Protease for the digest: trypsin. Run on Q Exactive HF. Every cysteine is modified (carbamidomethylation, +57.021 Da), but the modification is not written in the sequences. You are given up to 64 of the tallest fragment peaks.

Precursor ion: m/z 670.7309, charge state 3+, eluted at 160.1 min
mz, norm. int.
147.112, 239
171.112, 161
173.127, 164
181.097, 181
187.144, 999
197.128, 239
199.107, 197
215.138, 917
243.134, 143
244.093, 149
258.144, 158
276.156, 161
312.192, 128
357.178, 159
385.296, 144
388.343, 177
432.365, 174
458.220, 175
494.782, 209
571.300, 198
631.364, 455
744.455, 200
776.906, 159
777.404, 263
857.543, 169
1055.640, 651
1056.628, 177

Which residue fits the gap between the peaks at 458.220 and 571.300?
A difference of 113.080 is observed; it matches leucine or isoleucine (L/I), residue mass 113.084.

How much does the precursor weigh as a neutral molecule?
By the relation M = (m/z − 1.00728) × 3, M is 2009.171 Da.

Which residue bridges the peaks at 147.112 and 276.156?
Measured gap 129.044 versus residue mass 129.043: a match to glutamate (E).

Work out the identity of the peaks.
ion	m/z
y1 +K	147.112
y2 +E	276.156
y5 +LEL	631.364
y6 +L	744.455
y7 +I	857.543
y9 +PT	1055.640
b2 +TL	215.138
b4 +DQ	458.220
b5 +I	571.300
y2-H2O	258.144
b2-H2O	197.128
a2	187.144
int PT-CO	171.112
int PT-H2O	181.097
int PT	199.107
int LE	243.134
int DQ	244.093
int IPT	312.192
int LDQ	357.178

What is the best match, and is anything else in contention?
1. TLDQILASIPTILLELEK (confident)

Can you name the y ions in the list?
y1, y2, y5, y6, y7 and y9.

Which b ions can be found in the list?
b2, b4 and b5.

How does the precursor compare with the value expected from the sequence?
Error +2.4 ppm vs. calculated m/z 670.7293.